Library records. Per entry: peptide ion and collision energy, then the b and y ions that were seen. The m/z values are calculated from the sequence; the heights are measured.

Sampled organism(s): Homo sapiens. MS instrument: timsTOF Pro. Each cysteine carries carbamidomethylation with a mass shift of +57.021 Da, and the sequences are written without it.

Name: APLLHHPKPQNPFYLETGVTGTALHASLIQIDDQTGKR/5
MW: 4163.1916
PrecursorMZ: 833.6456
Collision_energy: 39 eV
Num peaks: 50
282.18 18 b(3)
295.17 24 y(5)++
352.69 52 y(6)++
395.27 24 b(4)
410.20 21 y(7)++
461.28 49 y(4)
466.74 30 y(8)++
530.77 33 y(9)++
532.32 22 b(5)
560.32 24 b(10)++
587.31 24 y(10)++
589.34 37 y(5)
617.35 25 b(11)++
665.87 60 b(12)++
669.38 29 b(6)
687.37 14 y(12)++
704.37 100 y(6)
722.89 35 y(13)++
739.41 34 b(13)++
766.44 25 b(7)
791.42 29 y(14)++
819.40 52 y(7)
820.94 25 b(14)++
847.96 41 y(15)++
877.48 35 b(15)++
883.48 39 y(16)++
894.53 32 b(8)
932.48 33 y(8)
934.01 27 y(17)++
942.00 26 b(16)++
962.52 63 y(18)++
991.58 18 b(9)
992.53 26 b(17)++
1013.04 57 y(19)++
1021.04 27 b(18)++
1060.54 29 y(9)
1062.57 5 y(20)++
1070.57 40 b(19)++
1091.08 20 y(21)++
1121.09 5 b(20)++
1141.61 16 y(22)++
1149.61 25 b(21)++
1173.62 17 y(10)
1206.13 14 y(23)++
1235.65 7 b(23)++
1262.67 28 y(24)++
1286.71 27 y(11)
1292.19 12 b(24)++
1344.20 22 y(25)++
1373.74 22 y(12)

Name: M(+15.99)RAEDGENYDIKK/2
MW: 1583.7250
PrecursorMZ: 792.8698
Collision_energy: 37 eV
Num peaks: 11
275.21 38 y(2)
304.14 100 b(2)
388.29 61 y(3)
619.25 66 b(5)
666.38 29 y(5)
676.27 51 b(6)
966.49 28 y(8)
1082.42 29 b(9)
1197.45 61 b(10)
1310.53 47 b(11)
1438.63 64 b(12)

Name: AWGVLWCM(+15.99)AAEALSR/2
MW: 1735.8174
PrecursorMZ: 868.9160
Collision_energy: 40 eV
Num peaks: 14
258.12 59 b(2)
315.15 100 b(3)
375.24 43 y(3)
414.21 88 b(4)
446.27 33 y(4)
527.30 55 b(5)
575.31 29 y(5)
646.35 92 y(6)
713.38 54 b(6)
717.39 24 y(7)
864.42 68 y(8)
1024.46 58 y(9)
1210.53 62 y(10)
1323.62 47 y(11)

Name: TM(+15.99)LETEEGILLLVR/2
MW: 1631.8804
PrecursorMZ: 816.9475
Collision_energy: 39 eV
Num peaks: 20
249.09 74 b(2)
274.19 12 y(2)
362.17 100 b(3)
387.27 45 y(3)
491.22 75 b(4)
500.36 66 y(4)
592.26 48 b(5)
613.44 54 y(5)
721.31 50 b(6)
726.52 54 y(6)
783.55 70 y(7)
850.35 42 b(7)
912.59 33 y(8)
1020.46 10 b(9)
1041.63 45 y(9)
1133.54 61 b(10)
1142.68 58 y(10)
1246.62 35 b(11)
1271.72 28 y(11)
1384.80 10 y(12)

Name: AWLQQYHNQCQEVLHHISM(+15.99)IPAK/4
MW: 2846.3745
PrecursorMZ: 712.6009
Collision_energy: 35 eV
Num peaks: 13
218.15 16 y(2)
258.12 58 b(2)
315.20 100 y(3)
456.75 48 y(8)++
575.32 18 y(5)
581.82 28 y(10)++
631.36 20 y(11)++
759.91 26 y(13)++
775.44 37 y(7)
790.39 52 b(6)
912.50 16 y(8)
1049.56 26 y(9)
1175.06 15 y(19)++

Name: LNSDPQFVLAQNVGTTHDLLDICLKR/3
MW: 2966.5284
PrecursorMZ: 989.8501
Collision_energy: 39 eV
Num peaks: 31
228.13 68 b(2)
345.21 52 y(5)++
416.30 43 y(3)
430.19 98 b(4)
527.25 40 b(5)
576.33 48 y(4)
641.85 19 y(10)++
655.30 73 b(6)
689.41 100 y(5)
742.90 40 y(12)++
771.41 33 y(13)++
802.37 52 b(7)
804.44 52 y(6)
877.96 61 y(15)++
901.44 23 b(8)
917.52 36 y(7)
941.99 40 y(16)++
977.51 71 y(17)++
1014.53 40 b(9)
1030.61 35 y(8)
1034.05 24 y(18)++
1083.59 65 y(19)++
1085.56 51 b(10)
1140.07 35 b(21)++
1157.12 45 y(20)++
1221.15 46 y(21)++
1269.68 31 y(22)++
1327.19 21 y(23)++
1370.71 27 y(24)++
1397.22 28 b(25)++
1640.88 18 y(14)

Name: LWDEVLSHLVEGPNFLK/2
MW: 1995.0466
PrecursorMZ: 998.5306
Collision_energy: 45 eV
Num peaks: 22
260.20 72 y(2)
300.17 53 b(2)
407.27 36 y(3)
415.20 47 b(3)
521.31 36 y(4)
544.24 100 b(4)
618.36 53 y(5)
643.31 23 b(5)
675.38 92 y(6)
756.39 26 b(6)
804.43 73 y(7)
843.42 31 b(7)
903.49 53 y(8)
980.48 40 b(8)
1016.58 42 y(9)
1093.57 20 b(9)
1153.64 8 y(10)
1192.64 70 b(10)
1240.67 28 y(11)
1321.68 33 b(11)
1353.75 31 y(12)
1378.70 36 b(12)

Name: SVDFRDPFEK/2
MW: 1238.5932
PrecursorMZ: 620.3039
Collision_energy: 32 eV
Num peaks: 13
276.16 60 y(2)
302.13 38 b(3)
423.22 54 y(3)
520.28 100 y(4)
605.30 54 b(5)
635.30 25 y(5)
720.33 84 b(6)
791.40 30 y(6)
817.38 28 b(7)
938.47 29 y(7)
964.45 35 b(8)
1053.50 50 y(8)
1093.49 7 b(9)

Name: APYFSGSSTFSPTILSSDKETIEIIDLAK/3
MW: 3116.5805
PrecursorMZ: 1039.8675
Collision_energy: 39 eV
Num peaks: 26
331.23 28 y(3)
332.16 100 b(3)
446.26 58 y(4)
479.23 33 b(4)
559.34 36 y(5)
566.26 59 b(5)
623.28 96 b(6)
672.43 42 y(6)
710.31 59 b(7)
781.42 36 y(14)++
797.35 82 b(8)
801.47 17 y(7)
898.39 69 b(9)
993.55 53 y(18)++
1037.07 76 y(19)++
1132.49 28 b(11)
1144.65 27 y(10)
1161.13 36 y(21)++
1204.64 86 y(22)++
1223.59 89 b(23)++
1248.16 72 y(23)++
1276.67 36 y(24)++
1320.19 30 y(25)++
1393.72 52 y(26)++
1394.18 77 b(26)++
1475.25 27 y(27)++

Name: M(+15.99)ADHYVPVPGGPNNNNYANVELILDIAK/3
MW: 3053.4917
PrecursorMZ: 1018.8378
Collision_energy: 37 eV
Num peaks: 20
446.26 89 y(4)
559.34 29 y(5)
634.23 24 b(5)
672.43 66 y(6)
733.30 52 b(6)
733.33 65 b(14)++
847.37 83 b(16)++
914.56 29 y(8)
929.42 58 b(8)
964.42 54 b(18)++
986.51 49 y(18)++
1021.44 62 b(19)++
1026.47 100 b(9)
1063.55 93 y(20)++
1070.98 39 b(20)++
1140.51 62 b(11)
1161.61 59 y(22)++
1198.70 12 y(11)
1362.64 63 b(25)++
1589.85 51 y(14)

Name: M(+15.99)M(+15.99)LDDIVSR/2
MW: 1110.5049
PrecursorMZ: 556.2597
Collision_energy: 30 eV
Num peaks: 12
262.15 52 y(2)
295.08 37 b(2)
361.22 71 y(3)
408.16 19 b(3)
474.30 53 y(4)
523.19 29 b(4)
589.33 60 y(5)
638.22 54 b(5)
704.36 100 y(6)
751.30 30 b(6)
817.44 99 y(7)
964.48 20 y(8)